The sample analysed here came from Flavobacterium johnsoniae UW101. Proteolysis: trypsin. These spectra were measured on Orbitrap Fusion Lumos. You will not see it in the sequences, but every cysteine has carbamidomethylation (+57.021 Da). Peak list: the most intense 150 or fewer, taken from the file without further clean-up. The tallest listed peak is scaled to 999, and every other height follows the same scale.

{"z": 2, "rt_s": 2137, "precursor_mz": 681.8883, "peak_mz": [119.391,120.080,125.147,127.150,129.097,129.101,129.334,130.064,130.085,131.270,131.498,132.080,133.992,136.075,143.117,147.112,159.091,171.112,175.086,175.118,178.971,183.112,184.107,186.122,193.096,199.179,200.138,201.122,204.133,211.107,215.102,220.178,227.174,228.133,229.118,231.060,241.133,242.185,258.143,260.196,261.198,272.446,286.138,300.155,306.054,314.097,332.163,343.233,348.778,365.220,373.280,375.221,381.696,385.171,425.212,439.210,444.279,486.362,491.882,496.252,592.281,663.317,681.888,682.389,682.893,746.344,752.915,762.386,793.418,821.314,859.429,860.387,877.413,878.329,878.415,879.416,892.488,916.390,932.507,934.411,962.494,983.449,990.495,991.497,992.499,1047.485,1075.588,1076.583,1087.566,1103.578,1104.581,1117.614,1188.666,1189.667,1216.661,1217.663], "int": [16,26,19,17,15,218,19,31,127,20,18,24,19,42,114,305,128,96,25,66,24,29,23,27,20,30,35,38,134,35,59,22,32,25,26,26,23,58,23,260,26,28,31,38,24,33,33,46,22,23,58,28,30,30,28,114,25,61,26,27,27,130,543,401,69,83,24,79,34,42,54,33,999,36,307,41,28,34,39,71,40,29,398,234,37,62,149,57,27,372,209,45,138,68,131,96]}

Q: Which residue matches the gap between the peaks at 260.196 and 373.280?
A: Observed 113.084, residue mass 113.084, matched to leucine or isoleucine (L/I).

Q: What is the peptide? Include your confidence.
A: RNTGYAVDILLK
Estimated probability: 99%

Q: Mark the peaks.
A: 129.101 [y1-H2O] | 130.085 [y1-NH3] | 136.075 [immonium Y] | 143.117 [internal-AV-CO] | 147.112 [y1] | 171.112 [internal-AV] | 199.179 [internal-IL-CO] | 201.122 [internal-DI-CO] | 215.102 [internal-VD] | 227.174 [internal-IL] | 229.118 [internal-DI] | 242.185 [y2-H2O] | 260.196 [y2] | 261.198 [y2 iso1] | 286.138 [internal-AVD] | 332.163 [b6 2+] | 373.280 [y3] | 381.696 [b7 2+] | 439.210 [b8 2+] | 486.362 [y4] | 592.281 [b5] | 663.317 [b6] | 681.888 [precursor 2+] | 682.389 [precursor 2+ iso1] | 682.893 [precursor 2+ iso2] | 762.386 [b7] | 860.387 [b8-NH3] | 877.413 [b8] | 878.415 [b8 iso1] | 879.416 [b8 iso2] | 962.494 [a9] | 990.495 [b9] | 991.497 [b9 iso1] | 992.499 [b9 iso2] | 1075.588 [a10] | 1076.583 [a10 iso1] | 1103.578 [b10] | 1104.581 [b10 iso1] | 1188.666 [y11-H2O] | 1189.667 [y11-H2O iso1] | 1216.661 [b11] | 1217.663 [b11 iso1]

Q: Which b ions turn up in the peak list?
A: b5, b6, b7, b8, b9, b10 and b11.